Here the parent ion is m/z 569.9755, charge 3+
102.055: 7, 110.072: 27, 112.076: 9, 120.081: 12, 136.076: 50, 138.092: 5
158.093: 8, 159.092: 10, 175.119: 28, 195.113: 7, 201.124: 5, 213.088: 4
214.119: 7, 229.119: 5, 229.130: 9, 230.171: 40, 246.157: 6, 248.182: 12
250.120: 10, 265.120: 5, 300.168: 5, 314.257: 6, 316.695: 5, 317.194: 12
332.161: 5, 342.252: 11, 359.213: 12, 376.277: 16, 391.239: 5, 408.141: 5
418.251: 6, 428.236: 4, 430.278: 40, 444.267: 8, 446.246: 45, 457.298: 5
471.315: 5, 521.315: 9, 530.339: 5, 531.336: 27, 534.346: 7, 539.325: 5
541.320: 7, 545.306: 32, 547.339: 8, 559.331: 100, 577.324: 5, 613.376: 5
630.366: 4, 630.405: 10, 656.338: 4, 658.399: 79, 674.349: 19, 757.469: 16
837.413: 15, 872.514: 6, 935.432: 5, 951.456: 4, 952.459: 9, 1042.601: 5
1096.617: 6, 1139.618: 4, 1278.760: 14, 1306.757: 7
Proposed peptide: [TMT6plex]-ESLVVNYEDLAAR (confidence 99%)
Modifications: a TMT 6/10/11-plex tag on the N-terminus; Monoisotopic mass: 1706.9042 Da; Bonds covered: 12 of 12; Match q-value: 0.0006; Taxon: Homo sapiens; Precursor neutral mass: 1706.905 Da
Labelled peaks: {"102.055": "imm. E", "136.076": "imm. Y", "158.093": "y1-NH3", "175.119": "y1", "201.124": "int(SL)", "214.119": "int(VN)", "229.119": "int(DL)", "229.130": "y2-NH3", "230.171": "whole tag", "246.157": "y2", "300.168": "y3-NH3", "317.194": "y3", "359.213": "b1", "408.141": "int(YED)", "418.251": "a2", "428.236": "b2-H2O", "430.278": "y4", "446.246": "b2", "531.336": "a3", "541.320": "b3-H2O", "545.306": "y5", "559.331": "b3", "630.405": "a4", "656.338": "y6-H2O", "658.399": "b4", "674.349": "y6", "757.469": "b5", "837.413": "y7", "951.456": "y8"}

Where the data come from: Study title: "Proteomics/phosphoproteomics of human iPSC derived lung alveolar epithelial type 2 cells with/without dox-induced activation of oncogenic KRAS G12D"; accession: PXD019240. Biological source: Homo sapiens. Sample details: strain: iPSC line with NKX2-1 GFP and SFTPC tdTomato reporters; material: iPSC-derived alveolar epithelial type 2 cells; genotype: doxycycline-inducible KRAS G12D in AAVS1; extract: whole proteome; tmt mix: doxycycline vs vehicle. The protease here was trypsin. Spectrometer: Q Exactive HF-X. Processing: isotope clusters collapsed and converted to charge 1; other peaks left as measured.